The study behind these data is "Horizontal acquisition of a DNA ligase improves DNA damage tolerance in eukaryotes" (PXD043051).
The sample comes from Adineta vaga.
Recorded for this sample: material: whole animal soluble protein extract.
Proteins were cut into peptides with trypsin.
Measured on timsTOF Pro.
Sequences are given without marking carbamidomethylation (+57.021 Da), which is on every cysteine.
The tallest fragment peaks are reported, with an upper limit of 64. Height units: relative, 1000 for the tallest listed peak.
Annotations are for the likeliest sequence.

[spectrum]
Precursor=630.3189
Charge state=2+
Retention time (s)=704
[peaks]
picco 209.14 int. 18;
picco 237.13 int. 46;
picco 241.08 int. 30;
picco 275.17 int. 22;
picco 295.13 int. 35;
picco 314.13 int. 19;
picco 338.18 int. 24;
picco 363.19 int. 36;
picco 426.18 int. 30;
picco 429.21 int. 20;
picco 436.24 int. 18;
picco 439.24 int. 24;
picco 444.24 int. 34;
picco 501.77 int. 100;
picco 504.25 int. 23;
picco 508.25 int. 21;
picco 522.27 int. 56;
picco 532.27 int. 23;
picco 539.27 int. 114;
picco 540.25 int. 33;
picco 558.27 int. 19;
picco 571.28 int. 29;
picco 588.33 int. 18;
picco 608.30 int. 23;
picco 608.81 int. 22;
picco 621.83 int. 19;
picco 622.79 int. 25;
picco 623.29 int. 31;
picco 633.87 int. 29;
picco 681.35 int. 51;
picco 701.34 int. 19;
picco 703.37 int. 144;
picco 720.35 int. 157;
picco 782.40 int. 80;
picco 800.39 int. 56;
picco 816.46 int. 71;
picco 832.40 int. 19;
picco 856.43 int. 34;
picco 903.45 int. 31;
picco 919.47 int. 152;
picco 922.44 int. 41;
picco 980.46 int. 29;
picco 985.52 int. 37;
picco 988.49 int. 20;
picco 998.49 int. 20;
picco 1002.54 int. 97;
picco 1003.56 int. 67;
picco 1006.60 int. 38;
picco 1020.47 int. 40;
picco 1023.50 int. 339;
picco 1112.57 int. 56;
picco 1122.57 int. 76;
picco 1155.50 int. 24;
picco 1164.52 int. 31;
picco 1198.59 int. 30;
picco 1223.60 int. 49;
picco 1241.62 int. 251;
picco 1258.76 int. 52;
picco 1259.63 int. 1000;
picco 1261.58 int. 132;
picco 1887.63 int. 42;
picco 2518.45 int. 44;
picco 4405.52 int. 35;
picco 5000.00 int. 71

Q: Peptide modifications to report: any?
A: Modifications to report: none.

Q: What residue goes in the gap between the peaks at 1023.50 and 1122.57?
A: Between the peaks lies a gap of 99.07, matching valine (V), for which the residue mass is 99.07.

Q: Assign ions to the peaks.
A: 1259.63 (precursor) | 1023.50 (y9) | 720.35 (y6) | 782.40 (b7-18) | 1122.57 (y10) | 800.39 (b7) | 522.27 (b5-18) | 237.13 (b2) | 922.44 (y8) | 363.19 (y3) | 623.29 (y5) | 338.18 (b3) | 439.24 (b4) | 998.49 (b9) | 314.13 (internal PTD) | 209.14 (a2)

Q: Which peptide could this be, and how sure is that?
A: HVTTTPYPTDK
Chance of being right: 99%
Alternative assignments: n/a

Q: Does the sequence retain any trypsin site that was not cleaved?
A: No missed cleavages.

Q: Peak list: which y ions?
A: y3, y5, y6, y8, y9 and y10.

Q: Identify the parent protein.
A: RNA-binding protein 26 (EDS130_LOCUS17860, A0A813ZQL5, Adineta ricciae), residues 291 to 301; the same sequence is also encoded elsewhere (other genes: 1).